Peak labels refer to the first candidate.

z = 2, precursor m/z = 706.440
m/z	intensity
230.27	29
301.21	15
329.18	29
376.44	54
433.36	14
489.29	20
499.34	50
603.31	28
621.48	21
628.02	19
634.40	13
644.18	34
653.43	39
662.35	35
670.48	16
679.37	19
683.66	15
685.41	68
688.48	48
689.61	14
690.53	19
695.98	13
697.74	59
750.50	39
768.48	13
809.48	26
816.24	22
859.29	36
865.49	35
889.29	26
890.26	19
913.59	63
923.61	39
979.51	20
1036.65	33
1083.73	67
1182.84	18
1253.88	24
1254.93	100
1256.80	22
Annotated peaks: 376.44 is y1, 489.29 is y2, 603.31 is y3, 750.50 is y4, 913.59 is y5, 1083.73 is y6, 329.18 is b1, 499.34 is b2, 662.35 is b3, 809.48 is b4, 923.61 is b5, 1036.65 is b6, 301.21 is a1, 634.40 is a3, 697.74 is precursor-H2O++
Leading candidate: [TMT6plex]-VK[Acetyl]YFNIK[TMT6plex]
How sure: 0.99
Other possibilities: none
Mods: a TMT 6/10/11-plex tag on the N-terminus, acetylation on K2 and a TMT 6/10/11-plex tag on K7
Calculated mass: 1410.8641 Da
Share of listed intensity explained: 45%
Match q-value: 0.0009
Source protein: Thioredoxin reductase 2, mitochondrial (TXNRD2, Q9NNW7)
Protein's organism: Homo sapiens

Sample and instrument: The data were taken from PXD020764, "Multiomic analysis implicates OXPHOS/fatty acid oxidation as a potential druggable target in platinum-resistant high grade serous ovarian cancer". Organism(s): Homo sapiens. Proteins were proteolysed with trypsin. MS/MS on Orbitrap Fusion, fragmentation by CID. Fragment masses are of low resolution, good to about 0.5 m/z.